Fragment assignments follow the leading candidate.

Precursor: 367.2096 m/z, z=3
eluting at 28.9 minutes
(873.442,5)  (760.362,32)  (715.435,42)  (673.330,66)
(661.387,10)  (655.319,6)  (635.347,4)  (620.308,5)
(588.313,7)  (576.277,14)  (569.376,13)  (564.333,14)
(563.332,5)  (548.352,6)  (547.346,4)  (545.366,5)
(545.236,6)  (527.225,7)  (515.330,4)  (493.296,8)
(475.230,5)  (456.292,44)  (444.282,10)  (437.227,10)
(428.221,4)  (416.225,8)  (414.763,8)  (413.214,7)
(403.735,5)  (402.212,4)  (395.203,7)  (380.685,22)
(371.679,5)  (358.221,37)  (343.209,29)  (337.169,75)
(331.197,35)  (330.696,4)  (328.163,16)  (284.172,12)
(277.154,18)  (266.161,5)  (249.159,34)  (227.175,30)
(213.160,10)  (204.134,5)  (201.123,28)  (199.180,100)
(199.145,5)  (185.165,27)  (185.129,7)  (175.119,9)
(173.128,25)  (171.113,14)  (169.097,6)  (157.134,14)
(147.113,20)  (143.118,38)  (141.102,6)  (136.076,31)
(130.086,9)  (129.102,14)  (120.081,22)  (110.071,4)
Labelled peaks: y1+ +K at 147.113 | y2+ +H at 284.172 | y3+ +E at 413.214 | y4+ +Y at 576.277 | y5+ +P at 673.330 | y5++ at 337.169 | y6+ +S at 760.362 | y6++ at 380.685 | y7+ +L at 873.442 | y7++ at 437.227 | b2+ +LI at 227.175 | y1-H2O+ at 129.102 | y1-NH3+ at 130.086 | y2-H2O+ at 266.161 | y3-H2O+ at 395.203 | y5-H2O+ at 655.319 | y5-H2O++ at 328.163 | y6-H2O++ at 371.679 | y7-H2O++ at 428.221 | a2+ at 199.180 | internal LS-CO at 173.128 | internal LS at 201.123 | internal PYEH at 527.225 | Imm-H at 110.071 | Imm-Y at 136.076
Proposed peptides:
  LILSPYEHK	99%
Chemical formula: C52H82N12O14 | Monoisotopic mass: 1098.6073 Da | Cleavages seen: 7 of 8 | Neutral mass: 1098.607 Da | Residues the ladder does not order: none

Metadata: Conditions of this sample: run type: standard. These are HCD spectra. Material: synthetic peptides.